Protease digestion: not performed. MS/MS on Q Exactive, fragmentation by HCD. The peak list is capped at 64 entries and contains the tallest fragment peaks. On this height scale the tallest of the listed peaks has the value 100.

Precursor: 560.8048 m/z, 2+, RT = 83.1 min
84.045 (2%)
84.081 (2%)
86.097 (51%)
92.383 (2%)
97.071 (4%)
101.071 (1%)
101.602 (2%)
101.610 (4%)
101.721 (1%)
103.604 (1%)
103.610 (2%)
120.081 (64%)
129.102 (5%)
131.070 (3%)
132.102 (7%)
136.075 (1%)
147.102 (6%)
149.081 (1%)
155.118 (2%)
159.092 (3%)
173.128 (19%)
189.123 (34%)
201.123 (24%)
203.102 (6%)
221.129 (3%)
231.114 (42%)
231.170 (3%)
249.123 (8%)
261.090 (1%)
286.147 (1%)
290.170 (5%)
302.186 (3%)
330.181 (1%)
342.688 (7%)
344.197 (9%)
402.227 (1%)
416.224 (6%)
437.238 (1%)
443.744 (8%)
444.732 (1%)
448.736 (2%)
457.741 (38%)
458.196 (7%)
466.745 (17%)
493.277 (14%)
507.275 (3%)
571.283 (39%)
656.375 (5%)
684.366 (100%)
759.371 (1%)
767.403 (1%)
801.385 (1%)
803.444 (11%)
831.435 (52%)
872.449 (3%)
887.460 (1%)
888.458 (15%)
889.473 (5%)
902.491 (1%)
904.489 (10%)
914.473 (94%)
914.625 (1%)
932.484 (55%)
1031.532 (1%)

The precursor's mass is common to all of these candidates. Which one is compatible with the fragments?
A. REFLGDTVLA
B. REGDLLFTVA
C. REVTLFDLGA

B = REGDLLFTVA. Matched b and y ions per candidate: 2 for A, 12 for B and 2 for C.

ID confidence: 99%
Fragment ions: 84.045 = immonium E-H2O, 86.097 = immonium L/I, 120.081 = immonium F, 173.128 = internal-TV-CO, 189.123 = y(2), 201.123 = internal-TV, 221.129 = internal-FT-CO, 231.114 = internal-FT-H2O, 249.123 = internal-FT, 286.147 = b(2), 290.170 = y(3), 342.688 = b(6) 2+, 416.224 = b(7) 2+, 437.238 = y(4), 457.741 = b(8)-H2O 2+, 458.196 = b(4), 466.745 = b(8) 2+, 507.275 = b(9)-H2O 2+, 571.283 = b(5), 656.375 = a(6), 684.366 = b(6), 803.444 = a(7), 831.435 = b(7), 904.489 = a(8), 914.473 = b(8)-H2O, 932.484 = b(8)